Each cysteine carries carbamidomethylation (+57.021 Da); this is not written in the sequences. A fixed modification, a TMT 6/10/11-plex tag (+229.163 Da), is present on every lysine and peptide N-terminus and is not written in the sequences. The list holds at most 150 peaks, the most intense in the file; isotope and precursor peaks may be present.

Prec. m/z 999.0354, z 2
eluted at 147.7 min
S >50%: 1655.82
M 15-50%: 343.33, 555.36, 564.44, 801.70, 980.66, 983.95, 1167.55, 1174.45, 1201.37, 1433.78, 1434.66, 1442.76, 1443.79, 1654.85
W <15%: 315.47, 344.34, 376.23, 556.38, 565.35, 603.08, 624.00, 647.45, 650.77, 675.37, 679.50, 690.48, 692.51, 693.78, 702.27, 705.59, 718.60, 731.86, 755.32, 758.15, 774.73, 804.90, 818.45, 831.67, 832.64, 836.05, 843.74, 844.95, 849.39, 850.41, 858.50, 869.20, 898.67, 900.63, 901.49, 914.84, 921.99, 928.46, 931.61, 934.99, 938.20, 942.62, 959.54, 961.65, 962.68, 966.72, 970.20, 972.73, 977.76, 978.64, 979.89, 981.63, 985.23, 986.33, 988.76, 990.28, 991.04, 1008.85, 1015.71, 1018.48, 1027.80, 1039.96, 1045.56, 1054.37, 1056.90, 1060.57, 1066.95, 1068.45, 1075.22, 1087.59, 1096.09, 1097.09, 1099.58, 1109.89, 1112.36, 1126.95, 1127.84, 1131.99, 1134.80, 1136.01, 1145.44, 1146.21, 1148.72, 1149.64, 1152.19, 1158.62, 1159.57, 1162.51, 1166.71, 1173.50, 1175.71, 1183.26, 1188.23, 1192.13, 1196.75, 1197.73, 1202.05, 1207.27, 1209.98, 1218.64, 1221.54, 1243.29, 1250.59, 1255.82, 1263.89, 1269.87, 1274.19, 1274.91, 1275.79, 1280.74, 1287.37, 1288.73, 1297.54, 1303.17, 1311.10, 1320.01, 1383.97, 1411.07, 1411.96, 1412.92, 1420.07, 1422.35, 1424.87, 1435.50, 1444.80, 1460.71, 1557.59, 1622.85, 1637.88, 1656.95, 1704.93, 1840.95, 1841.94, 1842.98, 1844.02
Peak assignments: 564.44 is y3, 555.36 is b3, 1654.85 is y12, 980.66 is y7, 1442.76 is y10, 343.33 is b1, 1433.78 is b10, 849.39 is y6, 1166.71 is y8, 565.35 is y3 M+1, 990.28 is precursor-H2O++, 981.63 is y7 M+1, 556.38 is b3 M+1, 376.23 is y1, 1637.88 is y12-NH3, 679.50 is y4, 690.48 is a4
Candidate peptides: {"IPDYLWMGLDGMK": "confident, 99%"}
From protein: Lanosterol synthase (LSS, P48449)
Position in protein: 365-377
Organism: Homo sapiens
Neutral mass: 1996.056 Da

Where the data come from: The sample is from Homo sapiens. The enzyme used for digestion was trypsin. Run on Orbitrap Fusion Lumos, fragmented with CID. Fragment m/z values are accurate only to about 0.5.